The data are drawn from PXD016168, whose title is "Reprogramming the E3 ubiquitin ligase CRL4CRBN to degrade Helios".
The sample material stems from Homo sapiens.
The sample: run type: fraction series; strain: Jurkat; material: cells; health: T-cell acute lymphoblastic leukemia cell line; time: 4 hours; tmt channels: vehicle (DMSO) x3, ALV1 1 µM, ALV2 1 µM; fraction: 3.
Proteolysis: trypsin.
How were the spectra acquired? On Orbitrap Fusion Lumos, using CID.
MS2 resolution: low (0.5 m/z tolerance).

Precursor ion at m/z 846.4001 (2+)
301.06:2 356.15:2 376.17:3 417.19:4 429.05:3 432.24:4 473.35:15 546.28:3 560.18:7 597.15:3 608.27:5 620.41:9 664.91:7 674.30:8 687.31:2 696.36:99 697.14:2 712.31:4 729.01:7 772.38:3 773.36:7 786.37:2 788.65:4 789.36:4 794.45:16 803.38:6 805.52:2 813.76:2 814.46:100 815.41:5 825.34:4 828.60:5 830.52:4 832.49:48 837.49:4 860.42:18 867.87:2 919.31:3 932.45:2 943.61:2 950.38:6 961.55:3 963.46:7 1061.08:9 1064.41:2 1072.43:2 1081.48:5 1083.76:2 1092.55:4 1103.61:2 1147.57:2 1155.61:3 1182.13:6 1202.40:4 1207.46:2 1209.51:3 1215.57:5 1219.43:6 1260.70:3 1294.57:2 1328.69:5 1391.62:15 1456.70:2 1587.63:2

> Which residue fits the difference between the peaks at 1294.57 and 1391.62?
The peaks are 97.05 apart, matching proline (P) with residue mass 97.05.

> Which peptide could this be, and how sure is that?
NWPSDEMPDFPK[TMT6plex] - firm

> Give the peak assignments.
mz,ion
376.17,y1
473.35,y2
620.41,y3
832.49,y5
963.46,y6
1092.55,y7
1294.57,y9
1391.62,y10
696.36,y10 2+
789.36,y11 2+
301.06,b2
860.42,b7
1072.43,b9
1219.43,b10
814.46,y5-H2O
712.31,b6-NH3
1202.40,b10-NH3
837.49,parent-H2O 2+